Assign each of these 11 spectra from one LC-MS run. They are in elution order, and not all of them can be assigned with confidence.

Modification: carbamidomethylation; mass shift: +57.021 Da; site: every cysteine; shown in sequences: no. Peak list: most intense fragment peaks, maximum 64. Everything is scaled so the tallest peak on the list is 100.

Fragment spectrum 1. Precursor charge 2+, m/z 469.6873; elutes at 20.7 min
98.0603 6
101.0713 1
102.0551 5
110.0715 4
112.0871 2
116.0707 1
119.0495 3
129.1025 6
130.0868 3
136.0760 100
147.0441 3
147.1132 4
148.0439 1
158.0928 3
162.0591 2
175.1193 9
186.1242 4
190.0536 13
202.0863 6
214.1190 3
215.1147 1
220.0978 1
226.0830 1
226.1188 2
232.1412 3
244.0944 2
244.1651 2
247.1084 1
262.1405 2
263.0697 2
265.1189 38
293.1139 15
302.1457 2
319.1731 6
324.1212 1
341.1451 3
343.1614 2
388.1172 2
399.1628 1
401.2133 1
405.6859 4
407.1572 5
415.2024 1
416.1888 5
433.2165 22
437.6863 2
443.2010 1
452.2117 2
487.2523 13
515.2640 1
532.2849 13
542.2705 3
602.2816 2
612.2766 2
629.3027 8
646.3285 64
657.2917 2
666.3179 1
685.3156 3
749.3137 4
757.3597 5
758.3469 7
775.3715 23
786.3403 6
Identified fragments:
147.1132,y1 +K
262.1405,y2 +D
487.2523,y4 +PQ
602.2816,y5 +D
749.3137,y6 +M(ox)
190.0536,b1 +(ac)-M(ox)
129.1025,y1-H2O
130.0868,y1-NH3
685.3156,y6-CH4SO
388.1172,b3-CH4SO
162.0591,a1
437.6863,prec-CH4SO 2+
101.0713,imm Q
Best hit: (ac)-M(ox)M(ox)DPQDK
P(correct): 90%
Mods: acetylation on the N-terminus, oxidation on M1 and oxidation on M2

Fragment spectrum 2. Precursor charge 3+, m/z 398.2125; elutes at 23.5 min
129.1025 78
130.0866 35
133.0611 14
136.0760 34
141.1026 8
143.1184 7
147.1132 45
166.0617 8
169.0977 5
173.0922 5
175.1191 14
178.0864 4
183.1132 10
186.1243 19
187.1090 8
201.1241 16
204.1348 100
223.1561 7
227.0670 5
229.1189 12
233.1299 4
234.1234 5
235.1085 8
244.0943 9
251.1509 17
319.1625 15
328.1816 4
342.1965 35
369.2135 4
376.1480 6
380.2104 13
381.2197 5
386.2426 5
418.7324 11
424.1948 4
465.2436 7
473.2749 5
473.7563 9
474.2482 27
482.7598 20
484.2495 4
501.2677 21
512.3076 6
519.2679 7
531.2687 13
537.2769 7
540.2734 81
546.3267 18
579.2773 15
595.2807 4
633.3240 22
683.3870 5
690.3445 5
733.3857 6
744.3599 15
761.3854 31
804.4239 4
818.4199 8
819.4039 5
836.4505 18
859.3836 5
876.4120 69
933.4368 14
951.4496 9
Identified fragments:
147.1132,y1 +K
836.4505,y7
418.7324,y7 2+
540.2734,y9 2+ +QD
819.4039,b7
933.4368,b8 +N
129.1025,y1-H2O
130.0866,y1-NH3
531.2687,y9-H2O 2+
Best hit: IQDLFDSNLK
P(correct): 35%
Close rivals: LHMVKHNGEK, 5%; other, 60%

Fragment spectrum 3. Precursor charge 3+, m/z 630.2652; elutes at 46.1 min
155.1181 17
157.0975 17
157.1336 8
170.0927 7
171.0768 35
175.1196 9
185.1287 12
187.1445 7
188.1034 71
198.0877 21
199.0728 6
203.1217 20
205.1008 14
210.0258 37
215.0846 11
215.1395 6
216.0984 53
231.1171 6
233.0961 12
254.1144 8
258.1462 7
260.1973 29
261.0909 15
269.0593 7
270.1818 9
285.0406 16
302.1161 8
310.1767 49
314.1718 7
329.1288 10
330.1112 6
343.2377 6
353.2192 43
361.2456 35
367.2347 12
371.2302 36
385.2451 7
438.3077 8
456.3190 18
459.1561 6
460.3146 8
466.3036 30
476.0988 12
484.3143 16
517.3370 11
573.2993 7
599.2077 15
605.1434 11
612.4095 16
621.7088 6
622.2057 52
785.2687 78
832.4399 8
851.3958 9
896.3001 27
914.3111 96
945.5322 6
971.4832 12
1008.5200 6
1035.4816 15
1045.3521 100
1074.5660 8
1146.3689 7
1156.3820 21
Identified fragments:
851.3958,y8
1035.4816,y10 +PS
231.1171,b2 +VM
971.4832,y10-CH4SO
203.1217,a2
Best hit: VMESEMM(ox)PSGDGQTM(ox)VK
P(correct): 30%
Close rivals: VMESEM(ox)MPSGDGQTM(ox)VK, 25%; other, 45%

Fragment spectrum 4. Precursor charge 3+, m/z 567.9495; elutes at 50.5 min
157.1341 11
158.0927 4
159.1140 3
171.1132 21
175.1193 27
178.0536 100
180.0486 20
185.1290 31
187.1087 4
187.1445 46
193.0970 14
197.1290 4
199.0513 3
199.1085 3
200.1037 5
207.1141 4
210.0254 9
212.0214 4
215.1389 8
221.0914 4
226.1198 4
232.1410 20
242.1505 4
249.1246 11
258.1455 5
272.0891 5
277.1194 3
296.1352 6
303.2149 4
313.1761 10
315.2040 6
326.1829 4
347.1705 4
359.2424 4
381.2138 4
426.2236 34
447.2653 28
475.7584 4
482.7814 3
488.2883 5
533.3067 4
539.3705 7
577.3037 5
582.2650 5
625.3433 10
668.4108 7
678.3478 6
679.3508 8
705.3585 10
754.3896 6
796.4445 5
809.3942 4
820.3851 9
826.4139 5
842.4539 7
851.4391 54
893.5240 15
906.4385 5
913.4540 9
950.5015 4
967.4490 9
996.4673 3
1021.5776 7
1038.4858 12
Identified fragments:
809.3942,y7
906.4385,y8 +P
215.1389,b2 +TI
258.1455,y2-H2O
197.1290,b2-H2O
187.1445,a2
Best hit: TISAHTNAPAMM(ox)IAEK
P(correct): 25%
Close rivals: TISAHTNAPAM(ox)MIAEK, 20%; other, 55%
Likely interfering peptide: LGAPQTHLGLK, charge 2, m/z 567.84; its peaks: b2 171.1132, b3 242.1505, y6 668.4108, y8 893.5240, y10 1021.5776

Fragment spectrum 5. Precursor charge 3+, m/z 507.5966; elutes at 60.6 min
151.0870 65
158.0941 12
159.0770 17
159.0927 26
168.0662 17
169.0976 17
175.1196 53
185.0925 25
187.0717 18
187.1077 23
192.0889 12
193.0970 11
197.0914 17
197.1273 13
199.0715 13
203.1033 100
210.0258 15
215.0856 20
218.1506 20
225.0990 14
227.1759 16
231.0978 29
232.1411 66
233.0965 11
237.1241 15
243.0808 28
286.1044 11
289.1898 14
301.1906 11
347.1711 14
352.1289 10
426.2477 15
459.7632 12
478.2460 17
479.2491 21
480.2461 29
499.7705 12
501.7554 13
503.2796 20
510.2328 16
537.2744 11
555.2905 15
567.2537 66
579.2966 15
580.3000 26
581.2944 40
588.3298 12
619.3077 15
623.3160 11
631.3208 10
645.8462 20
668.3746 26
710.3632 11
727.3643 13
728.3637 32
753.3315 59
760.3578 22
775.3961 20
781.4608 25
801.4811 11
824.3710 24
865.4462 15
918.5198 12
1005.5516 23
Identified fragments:
218.1506,y2 +AK
289.1898,y3 +A
426.2477,y4 +H
555.2905,y5 +E
668.3746,y6 +L
781.4608,y7 +L
918.5198,y8 +H
459.7632,y8 2+
1005.5516,y9 +S
503.2796,y9 2+
588.3298,y11 2+ +AV
645.8462,y12 2+ +D
710.3632,y13 2+ +E
231.0978,b2 +TE
537.2744,y5-H2O
203.1033,a2
Best hit: TEDAVSHLLEHAAK
P(correct): 99%
Mods: none

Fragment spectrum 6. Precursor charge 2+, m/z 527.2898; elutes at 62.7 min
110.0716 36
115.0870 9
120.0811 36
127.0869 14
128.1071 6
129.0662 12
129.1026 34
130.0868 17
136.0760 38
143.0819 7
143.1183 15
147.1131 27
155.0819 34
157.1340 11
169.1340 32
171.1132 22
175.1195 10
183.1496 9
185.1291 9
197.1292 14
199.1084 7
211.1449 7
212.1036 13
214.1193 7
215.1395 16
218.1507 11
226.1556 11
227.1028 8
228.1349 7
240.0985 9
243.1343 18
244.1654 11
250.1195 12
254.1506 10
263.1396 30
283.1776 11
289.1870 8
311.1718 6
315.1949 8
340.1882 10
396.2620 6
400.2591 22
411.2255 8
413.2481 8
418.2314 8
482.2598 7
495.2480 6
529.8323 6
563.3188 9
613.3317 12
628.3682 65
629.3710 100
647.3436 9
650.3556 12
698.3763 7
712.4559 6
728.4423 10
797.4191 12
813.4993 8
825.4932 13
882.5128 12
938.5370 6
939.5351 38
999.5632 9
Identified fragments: -
Best hit: no confident match
Seems to contain ions of: LGGPVPLEAAK, charge 2, m/z 526.31; its peaks: y1 147.1131, b2 171.1132, y2 218.1507, b3 228.1349, y3 289.1870, y4 418.2314, y6 628.3682, y10 938.5370

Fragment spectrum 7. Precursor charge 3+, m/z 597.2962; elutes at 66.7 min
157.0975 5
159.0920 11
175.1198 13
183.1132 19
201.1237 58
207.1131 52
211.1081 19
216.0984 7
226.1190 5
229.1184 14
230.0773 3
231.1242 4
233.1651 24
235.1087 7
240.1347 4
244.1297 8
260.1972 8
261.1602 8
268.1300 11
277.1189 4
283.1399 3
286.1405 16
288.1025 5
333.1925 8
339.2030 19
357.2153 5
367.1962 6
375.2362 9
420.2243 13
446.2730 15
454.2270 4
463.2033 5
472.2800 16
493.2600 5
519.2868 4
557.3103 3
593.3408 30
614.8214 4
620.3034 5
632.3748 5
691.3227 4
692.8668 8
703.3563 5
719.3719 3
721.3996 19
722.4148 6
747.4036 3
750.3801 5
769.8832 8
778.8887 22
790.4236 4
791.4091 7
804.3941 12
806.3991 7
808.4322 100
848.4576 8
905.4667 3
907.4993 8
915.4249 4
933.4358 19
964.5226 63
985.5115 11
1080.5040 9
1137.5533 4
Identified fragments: -
Best hit: unknown

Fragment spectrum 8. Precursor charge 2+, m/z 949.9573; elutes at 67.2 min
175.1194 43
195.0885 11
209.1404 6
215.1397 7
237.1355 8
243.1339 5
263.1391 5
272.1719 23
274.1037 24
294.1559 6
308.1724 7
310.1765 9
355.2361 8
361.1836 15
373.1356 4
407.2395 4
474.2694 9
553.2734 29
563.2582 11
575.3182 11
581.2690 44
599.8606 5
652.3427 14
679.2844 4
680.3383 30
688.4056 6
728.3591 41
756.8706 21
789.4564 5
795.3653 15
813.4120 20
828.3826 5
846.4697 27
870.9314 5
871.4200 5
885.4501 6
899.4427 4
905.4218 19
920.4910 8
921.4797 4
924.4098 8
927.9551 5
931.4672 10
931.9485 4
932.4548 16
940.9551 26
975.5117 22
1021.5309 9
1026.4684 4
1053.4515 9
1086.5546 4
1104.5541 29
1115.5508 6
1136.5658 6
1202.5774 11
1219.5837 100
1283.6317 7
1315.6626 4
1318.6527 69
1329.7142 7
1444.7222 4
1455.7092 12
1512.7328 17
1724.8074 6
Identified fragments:
175.1194,y1 +R
361.1836,y3 +AD
474.2694,y4 +I
575.3182,y5 +T
688.4056,y6 +L
789.4564,y7 +T
846.4697,y8 +G
975.5117,y9 +E
1104.5541,y10 +E
1219.5837,y11 +D
1318.6527,y12 +V
1455.7092,y13 +H
728.3591,y13 2+
1512.7328,y14 +G
756.8706,y14 2+
813.4120,y15 2+ +L
870.9314,y16 2+ +D
899.4427,y17 2+ +G
274.1037,b3 +TGD
581.2690,b6 +LGH
680.3383,b7 +V
795.3653,b8 +D
924.4098,b9 +E
1053.4515,b10 +E
1724.8074,b17
1086.5546,y10-H2O
563.2582,b6-H2O
553.2734,a6
652.3427,a7
940.9551,prec-H2O 2+
195.0885,internal-GH
209.1404,internal-HV-CO
215.1397,internal-TL
237.1355,internal-HV
294.1559,internal-GHV
308.1724,internal-LGH
407.2395,internal-LGHV
Best hit: TGDLGHVDEEGTLTIADR
P(correct): 99%
Mods: none
Likely interfering peptide: IEDGAEFDTPDRLEYK, charge 2, m/z 949.45; its peaks: b2 243.1339, y2 310.1765, y7 920.4910, y8 1021.5309, y9 1136.5658, y10 1283.6317

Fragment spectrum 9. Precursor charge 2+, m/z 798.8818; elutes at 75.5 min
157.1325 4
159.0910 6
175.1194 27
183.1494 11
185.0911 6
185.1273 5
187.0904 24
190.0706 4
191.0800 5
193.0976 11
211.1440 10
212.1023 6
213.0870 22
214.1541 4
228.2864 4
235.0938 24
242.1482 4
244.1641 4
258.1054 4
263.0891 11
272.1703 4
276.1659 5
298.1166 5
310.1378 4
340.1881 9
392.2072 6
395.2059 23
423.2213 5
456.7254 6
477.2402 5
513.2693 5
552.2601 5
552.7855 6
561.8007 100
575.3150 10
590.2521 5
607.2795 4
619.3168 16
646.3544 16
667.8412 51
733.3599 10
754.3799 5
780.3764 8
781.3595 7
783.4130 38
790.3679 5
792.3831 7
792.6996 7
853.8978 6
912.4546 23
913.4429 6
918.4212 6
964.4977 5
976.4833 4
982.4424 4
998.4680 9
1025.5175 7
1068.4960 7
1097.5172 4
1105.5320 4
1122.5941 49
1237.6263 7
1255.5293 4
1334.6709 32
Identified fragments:
175.1194,y1 +R
575.3150,y5
646.3544,y6 +A
783.4130,y7 +H
392.2072,y7 2+
912.4546,y8 +E
513.2693,y9 2+ +L
1122.5941,y10 +P
561.8007,y10 2+
1237.6263,y11 +D
619.3168,y11 2+
1334.6709,y12 +P
667.8412,y12 2+
733.3599,y13 2+ +M
263.0891,b2 +MM
235.0938,a2
790.3679,prec-NH3 2+
183.1494,internal-PL-CO
185.0911,internal-PD-CO
211.1440,internal-PL
213.0870,internal-PD
310.1378,internal-PDP
340.1881,internal-PLE
Best hit: MMPDPLEHATGLER
P(correct): 99%
Mods: none

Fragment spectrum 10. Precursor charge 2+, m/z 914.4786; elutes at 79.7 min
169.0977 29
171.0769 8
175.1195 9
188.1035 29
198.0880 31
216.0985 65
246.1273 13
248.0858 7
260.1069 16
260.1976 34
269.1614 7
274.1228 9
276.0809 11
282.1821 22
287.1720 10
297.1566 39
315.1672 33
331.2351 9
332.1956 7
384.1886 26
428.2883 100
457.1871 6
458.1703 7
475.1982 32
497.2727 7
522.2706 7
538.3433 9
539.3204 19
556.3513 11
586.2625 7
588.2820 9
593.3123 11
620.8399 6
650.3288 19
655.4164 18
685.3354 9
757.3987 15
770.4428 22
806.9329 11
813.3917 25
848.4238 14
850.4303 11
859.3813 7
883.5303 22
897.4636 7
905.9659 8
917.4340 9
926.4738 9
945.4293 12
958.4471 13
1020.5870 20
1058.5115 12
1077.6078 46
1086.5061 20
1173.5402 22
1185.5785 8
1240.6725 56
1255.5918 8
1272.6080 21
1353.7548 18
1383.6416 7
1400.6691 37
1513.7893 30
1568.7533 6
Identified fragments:
260.1976,y2 +LK
331.2351,y3 +A
428.2883,y4 +P
556.3513,y5 +Q
655.4164,y6 +V
770.4428,y7 +D
883.5303,y8 +L
1020.5870,y9 +H
1077.6078,y10 +G
1240.6725,y11 +Y
620.8399,y11 2+
1353.7548,y12 +I
1513.7893,y13 +C
757.3987,y13 2+
806.9329,y14 2+ +V
216.0985,b2 +NT
315.1672,b3 +V
475.1982,b4 +C
588.2820,b5 +I
945.4293,b8 +YGH
1058.5115,b9 +L
1173.5402,b10 +D
1272.6080,b11 +V
1400.6691,b12 +Q
1568.7533,b14 +PA
539.3204,y5-NH3
198.0880,b2-H2O
297.1566,b3-H2O
457.1871,b4-H2O
458.1703,b4-NH3
1255.5918,b11-NH3
1383.6416,b12-NH3
188.1035,a2
287.1720,a3
917.4340,a8
905.9659,prec-NH3 2+
169.0977,internal-PA
246.1273,internal-CI-CO
260.1069,internal-VC
274.1228,internal-CI
282.1821,internal-PAL
Best hit: NTVCIYGHLDVQPALK
P(correct): 99%
Mods: only the fixed ones

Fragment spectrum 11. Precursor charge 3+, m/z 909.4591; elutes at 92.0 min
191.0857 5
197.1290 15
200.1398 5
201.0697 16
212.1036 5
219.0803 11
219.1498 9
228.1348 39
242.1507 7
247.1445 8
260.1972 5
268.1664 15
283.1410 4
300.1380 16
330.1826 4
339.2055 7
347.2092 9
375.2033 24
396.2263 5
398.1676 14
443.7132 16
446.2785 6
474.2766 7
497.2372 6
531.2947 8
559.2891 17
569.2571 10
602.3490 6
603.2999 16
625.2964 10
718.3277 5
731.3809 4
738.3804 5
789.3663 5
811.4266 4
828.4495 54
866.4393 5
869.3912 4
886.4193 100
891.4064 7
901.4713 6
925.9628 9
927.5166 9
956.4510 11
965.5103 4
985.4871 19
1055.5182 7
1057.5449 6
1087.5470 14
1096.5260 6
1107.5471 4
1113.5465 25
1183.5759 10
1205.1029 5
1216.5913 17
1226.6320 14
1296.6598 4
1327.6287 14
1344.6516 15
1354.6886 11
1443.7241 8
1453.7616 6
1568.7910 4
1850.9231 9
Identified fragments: -
Best hit: unknown

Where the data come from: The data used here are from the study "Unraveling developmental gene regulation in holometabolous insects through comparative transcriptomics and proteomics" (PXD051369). Origin (species): Bombyx mori. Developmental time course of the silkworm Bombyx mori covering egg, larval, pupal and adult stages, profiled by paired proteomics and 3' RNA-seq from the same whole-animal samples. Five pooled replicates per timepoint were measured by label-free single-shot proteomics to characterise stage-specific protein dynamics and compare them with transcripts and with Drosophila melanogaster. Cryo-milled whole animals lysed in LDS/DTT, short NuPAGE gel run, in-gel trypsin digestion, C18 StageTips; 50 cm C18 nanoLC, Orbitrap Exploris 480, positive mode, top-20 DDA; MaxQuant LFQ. Conditions of this sample: material: whole animal; time: pupa, day 3 post-pupation; stage: pupa. Proteins were subjected to digestion with trypsin. Instrument and fragmentation method: Orbitrap Exploris 480, HCD.